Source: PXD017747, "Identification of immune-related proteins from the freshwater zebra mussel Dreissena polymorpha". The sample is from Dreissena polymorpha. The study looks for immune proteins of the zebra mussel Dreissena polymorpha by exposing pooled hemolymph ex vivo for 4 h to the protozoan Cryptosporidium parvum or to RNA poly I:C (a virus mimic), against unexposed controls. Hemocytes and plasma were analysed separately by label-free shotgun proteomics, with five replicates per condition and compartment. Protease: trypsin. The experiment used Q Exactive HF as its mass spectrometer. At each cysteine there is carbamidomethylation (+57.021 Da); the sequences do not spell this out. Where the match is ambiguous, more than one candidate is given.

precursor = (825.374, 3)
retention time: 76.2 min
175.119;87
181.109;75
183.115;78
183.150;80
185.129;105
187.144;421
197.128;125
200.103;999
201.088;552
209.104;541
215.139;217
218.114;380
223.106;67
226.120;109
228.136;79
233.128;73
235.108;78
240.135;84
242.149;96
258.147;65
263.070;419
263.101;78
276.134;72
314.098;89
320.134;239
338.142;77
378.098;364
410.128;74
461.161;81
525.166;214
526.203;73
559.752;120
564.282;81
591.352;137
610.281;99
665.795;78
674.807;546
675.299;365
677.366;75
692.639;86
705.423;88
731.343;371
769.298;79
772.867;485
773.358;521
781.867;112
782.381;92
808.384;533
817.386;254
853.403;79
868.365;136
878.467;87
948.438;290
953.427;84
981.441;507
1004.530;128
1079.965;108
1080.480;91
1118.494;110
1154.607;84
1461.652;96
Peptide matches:
1. HAEGMNEVIHTEITAFDM(+15.99)DVQA	0.99
Backbone bonds with an ion: 14 of 21
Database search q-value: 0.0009
Protein: Uncharacterized protein (DPMN_145644, A0A9D4J1D9)
Residues: 487-508
Species: Dreissena polymorpha
Residues the ladder does not order: H1-A2, G4-M5, N6-E7, F16-D17, M18-V20, Q21-A22
Peak annotations: 181.109 a2+; 187.144 internal-IT-CO; 197.128 internal-IT-H2O; 200.103 y2-H2O+; 201.088 y2-NH3+; 209.104 b2+; 215.139 internal-IT; 218.114 y2+; 228.136 internal-VQ; 235.108 internal-FD-CO; 263.070 internal-DM(+15.99); 263.101 internal-FD; 320.134 b3-H2O+; 338.142 b3+; 378.098 internal-DM(+15.99)D; 525.166 internal-FDM(+15.99)D; 526.203 b5+; 559.752 b10++; 610.281 b11++; 665.795 b12-H2O++; 674.807 b12++; 731.343 b13++; 769.298 b7+; 772.867 b14-H2O++; 773.358 b14-NH3++; 781.867 b14++; 808.384 b15-H2O++; 817.386 b15++; 853.403 y15++; 868.365 b8+; 948.438 b17++; 981.441 b9+; 1118.494 b10+; 1461.652 b13+